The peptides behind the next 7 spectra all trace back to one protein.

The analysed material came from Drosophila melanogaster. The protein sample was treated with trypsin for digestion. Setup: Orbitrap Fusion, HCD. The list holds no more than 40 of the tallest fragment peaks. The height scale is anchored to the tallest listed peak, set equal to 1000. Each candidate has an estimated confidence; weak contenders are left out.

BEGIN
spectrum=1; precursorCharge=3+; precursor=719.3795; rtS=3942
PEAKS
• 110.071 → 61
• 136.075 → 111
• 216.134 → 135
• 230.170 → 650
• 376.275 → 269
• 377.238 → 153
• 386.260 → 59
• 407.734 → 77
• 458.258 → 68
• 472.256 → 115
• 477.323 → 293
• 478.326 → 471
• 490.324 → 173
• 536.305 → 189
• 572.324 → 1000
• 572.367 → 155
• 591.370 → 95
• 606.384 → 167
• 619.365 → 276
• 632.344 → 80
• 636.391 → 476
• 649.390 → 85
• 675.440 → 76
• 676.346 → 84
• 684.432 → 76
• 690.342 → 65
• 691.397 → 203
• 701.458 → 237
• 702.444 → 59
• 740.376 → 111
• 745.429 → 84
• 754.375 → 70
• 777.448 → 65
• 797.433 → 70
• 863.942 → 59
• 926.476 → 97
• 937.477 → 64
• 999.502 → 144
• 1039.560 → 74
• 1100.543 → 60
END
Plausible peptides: {"(tmt)-AELRDEIYC(cam)QIC(cam)K(tmt)": "confident, 99%"}
Peaks accounted for:
376.275 → y1
536.305 → y2
649.390 → y3
777.448 → y4
937.477 → y5
1100.543 → y6
863.942 → y11^2
407.734 → b5^2
472.256 → b6^2
690.342 → b9^2
754.375 → b10^2
797.433 → b5-NH3
926.476 → b6-NH3
1039.560 → b7-NH3
136.075 → imm(Y)
230.170 → intact tag

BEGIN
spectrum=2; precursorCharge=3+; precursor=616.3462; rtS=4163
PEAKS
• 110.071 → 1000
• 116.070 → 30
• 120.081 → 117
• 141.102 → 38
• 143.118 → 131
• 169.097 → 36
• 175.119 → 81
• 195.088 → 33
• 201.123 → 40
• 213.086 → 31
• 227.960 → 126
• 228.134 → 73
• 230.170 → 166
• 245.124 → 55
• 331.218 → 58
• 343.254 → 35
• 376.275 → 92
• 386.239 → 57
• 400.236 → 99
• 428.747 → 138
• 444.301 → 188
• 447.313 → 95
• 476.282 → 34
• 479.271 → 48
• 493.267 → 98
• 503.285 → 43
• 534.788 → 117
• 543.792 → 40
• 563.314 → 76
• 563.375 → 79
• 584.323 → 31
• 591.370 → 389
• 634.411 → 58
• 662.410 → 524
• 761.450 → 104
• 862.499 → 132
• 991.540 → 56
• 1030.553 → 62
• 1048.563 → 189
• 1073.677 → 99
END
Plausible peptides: {"(tmt)-TLFAHGETVVSTLSR": "confident, 99%"}
Peaks accounted for:
175.119 → y1
476.282 → y4
563.314 → y5
761.450 → y7
862.499 → y8
991.540 → y9
1048.563 → y10
331.218 → b1
444.301 → b2
591.370 → b3
662.410 → b4
400.236 → b5^2
428.747 → b6^2
493.267 → b7^2
543.792 → b8^2
245.124 → y2-NH3
1030.553 → y10-H2O
534.788 → b8-H2O^2
584.323 → b9-H2O^2
563.375 → a3
634.411 → a4
195.088 → HG internal
201.123 → TV internal
110.071 → imm(H)
120.081 → imm(F)
230.170 → intact tag

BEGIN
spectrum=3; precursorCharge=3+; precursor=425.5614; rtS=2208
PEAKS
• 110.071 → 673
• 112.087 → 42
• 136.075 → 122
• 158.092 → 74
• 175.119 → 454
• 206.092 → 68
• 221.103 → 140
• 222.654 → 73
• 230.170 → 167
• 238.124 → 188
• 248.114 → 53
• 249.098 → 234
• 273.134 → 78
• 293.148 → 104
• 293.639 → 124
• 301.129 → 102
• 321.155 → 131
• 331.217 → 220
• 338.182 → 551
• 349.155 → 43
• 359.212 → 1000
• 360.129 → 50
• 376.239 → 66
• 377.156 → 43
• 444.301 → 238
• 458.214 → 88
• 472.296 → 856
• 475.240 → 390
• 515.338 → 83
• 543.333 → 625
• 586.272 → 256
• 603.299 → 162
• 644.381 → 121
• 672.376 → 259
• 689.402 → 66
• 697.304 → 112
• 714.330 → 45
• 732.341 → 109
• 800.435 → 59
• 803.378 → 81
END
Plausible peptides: {"(tmt)-EIAEQHYR": "confident, 99%"}
Peaks accounted for:
175.119 → y1
338.182 → y2
475.240 → y3
238.124 → y3^2
603.299 → y4
732.341 → y5
803.378 → y6
359.212 → b1
472.296 → b2
543.333 → b3
672.376 → b4
800.435 → b5
158.092 → y1-NH3
321.155 → y2-NH3
458.214 → y3-NH3
586.272 → y4-NH3
293.639 → y4-NH3^2
714.330 → y5-H2O
331.217 → a1
444.301 → a2
515.338 → a3
644.381 → a4
273.134 → HY-CO internal
301.129 → HY internal
110.071 → imm(H)
112.087 → imm(R-NH3)
136.075 → imm(Y)
230.170 → intact tag

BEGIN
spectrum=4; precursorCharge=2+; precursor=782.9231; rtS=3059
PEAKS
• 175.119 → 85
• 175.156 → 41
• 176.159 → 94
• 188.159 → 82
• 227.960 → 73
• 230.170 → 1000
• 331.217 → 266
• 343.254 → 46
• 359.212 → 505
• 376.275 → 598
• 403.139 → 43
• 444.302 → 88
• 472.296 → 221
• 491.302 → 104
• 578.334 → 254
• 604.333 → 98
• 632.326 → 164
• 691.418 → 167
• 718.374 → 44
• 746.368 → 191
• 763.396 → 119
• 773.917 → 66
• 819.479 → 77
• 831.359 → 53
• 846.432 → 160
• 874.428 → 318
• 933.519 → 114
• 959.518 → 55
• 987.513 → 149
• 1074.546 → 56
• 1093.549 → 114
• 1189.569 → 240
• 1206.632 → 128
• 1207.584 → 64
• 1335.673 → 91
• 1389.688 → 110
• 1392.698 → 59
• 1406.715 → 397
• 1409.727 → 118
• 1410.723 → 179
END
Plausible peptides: {"(tmt)-ELC(cam)NQLSDK(tmt)": "confident, 99%"}
Peaks accounted for:
376.275 → y1
491.302 → y2
578.334 → y3
691.418 → y4
819.479 → y5
933.519 → y6
1093.549 → y7
1206.632 → y8
359.212 → b1
472.296 → b2
632.326 → b3
746.368 → b4
874.428 → b5
987.513 → b6
1074.546 → b7
1189.569 → b8
331.217 → a1
444.302 → a2
604.333 → a3
718.374 → a4
846.432 → a5
959.518 → a6
773.917 → parent-H2O^2
403.139 → C(cam)NQ internal
230.170 → intact tag

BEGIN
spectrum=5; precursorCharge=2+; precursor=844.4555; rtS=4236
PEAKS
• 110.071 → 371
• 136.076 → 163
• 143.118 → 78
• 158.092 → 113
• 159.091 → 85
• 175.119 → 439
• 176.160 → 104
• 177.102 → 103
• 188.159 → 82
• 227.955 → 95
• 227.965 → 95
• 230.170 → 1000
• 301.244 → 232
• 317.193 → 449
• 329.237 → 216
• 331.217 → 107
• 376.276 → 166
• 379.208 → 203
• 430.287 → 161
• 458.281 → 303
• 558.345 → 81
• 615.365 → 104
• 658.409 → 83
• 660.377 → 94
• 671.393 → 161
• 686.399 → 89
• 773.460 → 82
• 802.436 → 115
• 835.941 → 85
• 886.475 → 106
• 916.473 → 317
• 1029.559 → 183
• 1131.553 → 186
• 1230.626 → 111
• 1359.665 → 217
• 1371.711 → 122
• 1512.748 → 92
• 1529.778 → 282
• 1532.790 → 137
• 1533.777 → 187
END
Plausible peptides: {"(tmt)-VEVNMNIINDAAR": "confident, 99%"}
Peaks accounted for:
175.119 → y1
317.193 → y3
886.475 → y8
1131.553 → y10
1230.626 → y11
1359.665 → y12
329.237 → b1
458.281 → b2
671.393 → b4
802.436 → b5
916.473 → b6
1029.559 → b7
1371.711 → b10
158.092 → y1-NH3
301.244 → a1
430.287 → a2
835.941 → parent-NH3^2
230.170 → intact tag

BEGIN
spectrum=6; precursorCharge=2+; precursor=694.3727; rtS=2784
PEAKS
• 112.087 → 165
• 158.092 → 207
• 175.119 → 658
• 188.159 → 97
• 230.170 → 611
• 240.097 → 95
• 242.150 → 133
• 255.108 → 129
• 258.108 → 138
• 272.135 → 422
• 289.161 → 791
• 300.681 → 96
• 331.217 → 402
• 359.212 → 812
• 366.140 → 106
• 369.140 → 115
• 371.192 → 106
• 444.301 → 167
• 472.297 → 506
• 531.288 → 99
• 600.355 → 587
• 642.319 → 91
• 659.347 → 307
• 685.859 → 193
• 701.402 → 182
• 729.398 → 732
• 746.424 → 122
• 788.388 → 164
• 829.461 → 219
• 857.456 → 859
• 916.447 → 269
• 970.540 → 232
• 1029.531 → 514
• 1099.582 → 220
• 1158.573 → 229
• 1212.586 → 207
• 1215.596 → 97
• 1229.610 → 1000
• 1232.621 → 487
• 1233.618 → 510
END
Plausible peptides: {"(tmt)-EIQEQLENR": "confident, 99%"}
Peaks accounted for:
175.119 → y1
289.161 → y2
531.288 → y4
659.347 → y5
788.388 → y6
916.447 → y7
1029.531 → y8
359.212 → b1
472.297 → b2
600.355 → b3
729.398 → b4
857.456 → b5
970.540 → b6
1099.582 → b7
158.092 → y1-NH3
272.135 → y2-NH3
642.319 → y5-NH3
331.217 → a1
444.301 → a2
701.402 → a4
829.461 → a5
685.859 → parent-NH3^2
240.097 → QE-H2O internal
242.150 → IQ internal
258.108 → QE internal
371.192 → IQE internal
112.087 → imm(R-NH3)
230.170 → intact tag

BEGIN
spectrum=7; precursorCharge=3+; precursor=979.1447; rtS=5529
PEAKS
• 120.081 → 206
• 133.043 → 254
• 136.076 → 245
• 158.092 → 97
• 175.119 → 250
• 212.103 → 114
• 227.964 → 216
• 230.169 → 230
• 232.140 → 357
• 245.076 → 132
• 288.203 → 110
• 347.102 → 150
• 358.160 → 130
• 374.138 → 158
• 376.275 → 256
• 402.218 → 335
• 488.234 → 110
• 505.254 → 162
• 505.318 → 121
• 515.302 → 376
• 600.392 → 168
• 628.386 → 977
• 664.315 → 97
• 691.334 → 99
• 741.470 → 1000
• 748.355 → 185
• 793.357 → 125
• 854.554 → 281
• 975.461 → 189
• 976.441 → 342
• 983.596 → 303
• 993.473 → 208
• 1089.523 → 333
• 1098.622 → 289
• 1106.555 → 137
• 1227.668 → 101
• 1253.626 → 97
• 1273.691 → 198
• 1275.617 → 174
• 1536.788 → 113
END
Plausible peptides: {"(tmt)-GDLIILEDESC(cam)GESVLNNGWC(cam)IGR": "confident, 99%"}
Peaks accounted for:
175.119 → y1
232.140 → y2
505.254 → y4
691.334 → y5
748.355 → y6
976.441 → y8
1089.523 → y9
1275.617 → y11
402.218 → b2
515.302 → b3
628.386 → b4
741.470 → b5
854.554 → b6
983.596 → b7
1098.622 → b8
1227.668 → b9
158.092 → y1-NH3
600.392 → a4
245.076 → ED internal
347.102 → C(cam)GE internal
358.160 → LED internal
133.043 → imm(C(cam))
230.169 → intact tag

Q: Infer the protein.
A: Myosin-VIIa (ck, Q9V3Z6).